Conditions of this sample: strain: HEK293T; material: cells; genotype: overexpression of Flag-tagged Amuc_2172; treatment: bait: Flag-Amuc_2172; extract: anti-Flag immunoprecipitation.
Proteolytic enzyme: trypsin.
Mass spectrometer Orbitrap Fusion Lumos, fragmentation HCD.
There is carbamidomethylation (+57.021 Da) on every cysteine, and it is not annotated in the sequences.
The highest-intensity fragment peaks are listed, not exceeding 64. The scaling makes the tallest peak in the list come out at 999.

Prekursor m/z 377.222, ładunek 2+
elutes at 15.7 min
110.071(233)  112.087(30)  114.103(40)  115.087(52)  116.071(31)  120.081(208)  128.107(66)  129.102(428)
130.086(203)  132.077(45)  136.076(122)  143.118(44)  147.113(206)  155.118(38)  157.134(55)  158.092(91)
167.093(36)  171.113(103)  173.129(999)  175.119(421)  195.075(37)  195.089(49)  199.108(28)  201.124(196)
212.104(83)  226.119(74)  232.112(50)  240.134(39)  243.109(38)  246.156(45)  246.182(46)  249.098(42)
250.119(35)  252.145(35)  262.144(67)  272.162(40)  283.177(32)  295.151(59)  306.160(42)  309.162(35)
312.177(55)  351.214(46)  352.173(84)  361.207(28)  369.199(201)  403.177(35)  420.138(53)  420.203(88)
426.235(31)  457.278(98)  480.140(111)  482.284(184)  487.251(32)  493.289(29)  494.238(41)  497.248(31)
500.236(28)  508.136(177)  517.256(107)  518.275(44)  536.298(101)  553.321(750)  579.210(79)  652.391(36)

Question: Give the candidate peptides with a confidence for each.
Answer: TVALGHR, probability 99%

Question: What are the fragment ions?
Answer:
175.119,y1
312.177,y2
369.199,y3
482.284,y4
553.321,y5
652.391,y6
201.124,b2
272.162,b3
158.092,y1-NH3
295.151,y2-NH3
352.173,y3-NH3
536.298,y5-NH3
173.129,a2
143.118,int(VA-CO)
167.093,int(GH-CO)
171.113,int(VA)
195.089,int(GH)
110.071,immonium H
112.087,immonium R-NH3

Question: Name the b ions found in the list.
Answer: b2 and b3.

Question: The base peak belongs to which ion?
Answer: The identity of the m/z 173.129 peak is a2: the first 2 residues (TV), charge 1+, minus CO.

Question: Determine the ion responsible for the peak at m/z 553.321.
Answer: For m/z 553.321, the assignment is y5: the last 5 residues (ALGHR), charge 1+.

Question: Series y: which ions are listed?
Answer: y1, y2, y3, y4, y5 and y6.